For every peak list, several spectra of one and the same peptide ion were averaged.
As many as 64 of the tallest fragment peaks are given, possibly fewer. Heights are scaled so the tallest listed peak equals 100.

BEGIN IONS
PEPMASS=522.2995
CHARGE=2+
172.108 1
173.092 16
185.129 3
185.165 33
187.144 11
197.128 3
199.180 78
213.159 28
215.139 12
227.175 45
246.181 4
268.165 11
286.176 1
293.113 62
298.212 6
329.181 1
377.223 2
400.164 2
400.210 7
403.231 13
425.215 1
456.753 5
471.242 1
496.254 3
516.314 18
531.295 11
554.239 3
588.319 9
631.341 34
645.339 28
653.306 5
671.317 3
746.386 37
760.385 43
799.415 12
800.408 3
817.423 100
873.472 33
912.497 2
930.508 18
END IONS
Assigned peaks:
internal AT	173.092
internal LA	185.129
a2	199.180
b2	227.175
y2	246.181
internal LAT-H2O	268.165
internal LAT	286.176
b3	298.212
y3	377.223
y9-H2O²⁺	400.210
y10-H2O²⁺	456.753
y5	531.295
y6	588.319
y7	645.339
y8	746.386
y9-H2O	799.415
y9-H2O isotope	800.408
y9	817.423
y10-H2O	912.497
y10	930.508
Candidate sequences:
  ILATGGPGMVK (prob. 99%)
Chemical formula: C46H82N12O13S
Share of listed intensity explained: 56%
Cleavages seen: 8 of 10
Protein: Bifunctional aldehyde-alcohol dehydrogenase AdhE (adhE, P0A9Q7)
Residues: 190-200

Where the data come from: Sample from Escherichia coli. How were the ions fragmented? By HCD.